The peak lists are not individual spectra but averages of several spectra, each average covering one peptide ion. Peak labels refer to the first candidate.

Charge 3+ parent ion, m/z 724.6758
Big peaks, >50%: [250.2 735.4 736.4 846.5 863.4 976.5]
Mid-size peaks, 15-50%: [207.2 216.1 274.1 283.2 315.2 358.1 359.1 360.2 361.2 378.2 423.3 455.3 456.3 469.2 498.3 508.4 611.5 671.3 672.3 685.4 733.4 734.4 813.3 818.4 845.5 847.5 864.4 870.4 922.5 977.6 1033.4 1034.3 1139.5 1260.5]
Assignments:
mz,ion
672.3,y5
976.5,y8 +L(+6.02)QG
1139.5,y9 +Y
671.3,b6
818.4,b7 +F
1033.4,b9 +SQ
361.2,b4-H2O
207.2,a2
508.4,b9-H2O^2 or b5
977.6,y8 13C
Potential peptides: {"YASGEYFSQYL(+6.02)QGNWQPK": "90%"}
Mods: a heavy SILAC label on L11
Formula: C95[13C]6H136N24O30
Intensity explained: 26%
Cleavages seen: 5 of 17
From protein: Ribonucleoside-diphosphate reductase 2 subunit alpha (nrdE, P39452)

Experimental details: The sample was sourced from Escherichia coli. Ion dissociation was performed by HCD. Fragment tolerance: 0.5 m/z.